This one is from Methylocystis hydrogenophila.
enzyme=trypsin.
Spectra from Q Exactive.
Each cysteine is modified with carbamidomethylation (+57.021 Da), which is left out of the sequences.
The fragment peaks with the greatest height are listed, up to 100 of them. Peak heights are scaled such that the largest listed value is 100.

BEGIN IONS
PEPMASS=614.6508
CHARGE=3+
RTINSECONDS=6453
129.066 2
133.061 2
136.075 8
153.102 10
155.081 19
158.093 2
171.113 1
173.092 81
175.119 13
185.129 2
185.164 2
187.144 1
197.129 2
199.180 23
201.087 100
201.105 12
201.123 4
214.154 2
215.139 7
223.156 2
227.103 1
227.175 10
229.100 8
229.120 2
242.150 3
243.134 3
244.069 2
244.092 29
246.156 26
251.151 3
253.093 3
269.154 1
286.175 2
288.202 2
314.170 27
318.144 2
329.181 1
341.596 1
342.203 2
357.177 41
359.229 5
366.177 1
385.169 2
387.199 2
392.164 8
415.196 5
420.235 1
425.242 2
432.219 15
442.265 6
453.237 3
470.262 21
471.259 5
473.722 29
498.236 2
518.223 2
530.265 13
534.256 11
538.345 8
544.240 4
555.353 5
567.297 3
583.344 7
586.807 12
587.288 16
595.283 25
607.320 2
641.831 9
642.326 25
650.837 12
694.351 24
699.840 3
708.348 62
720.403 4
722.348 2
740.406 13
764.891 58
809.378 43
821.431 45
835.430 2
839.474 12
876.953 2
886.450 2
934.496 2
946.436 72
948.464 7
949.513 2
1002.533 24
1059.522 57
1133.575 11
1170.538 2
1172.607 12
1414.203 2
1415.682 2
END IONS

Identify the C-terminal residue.
R, that is, arginine.

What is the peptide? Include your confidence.
AELLDQILHDVYGEAR [0.99]

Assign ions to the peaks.
b2+ (201.087), a2+ (173.092), y8+ (946.436), y12++ (708.348), y13++ (764.891), y9+ (1059.522), y14++ (821.431), y7+ (809.378), int LDQ (357.177), y8++ (473.722), int DQ (244.092), b3+ (314.170), y2+ (246.156), y5+ (595.283), y11-NH3++ (642.326), y6+ (694.351), int LL-CO (199.180), int LLDQ (470.262), y4+ (432.219), y1+ (175.119), y9++ (530.265), y10+ (1172.607), y10++ (586.807), y11++ (650.837), int LL (227.175), y11-H2O++ (641.831), Imm-Y (136.075), int EL-CO (215.139), y4-NH3+ (415.196), int LD-CO (201.123), int EL (243.134), int QI (242.150), int LH (251.151), int HD (253.093), y12-NH3++ (699.840), y12+ (1415.682), int LLD (342.203), int LD (229.120), y15-H2O++ (876.953), int LH-CO (223.156), int QI-CO (214.154), y1-NH3+ (158.093), a3+ (286.175), int LHD (366.177)

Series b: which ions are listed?
b2 and b3.

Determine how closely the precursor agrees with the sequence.
theoretical_mz=614.6513; error=-0.7 ppm.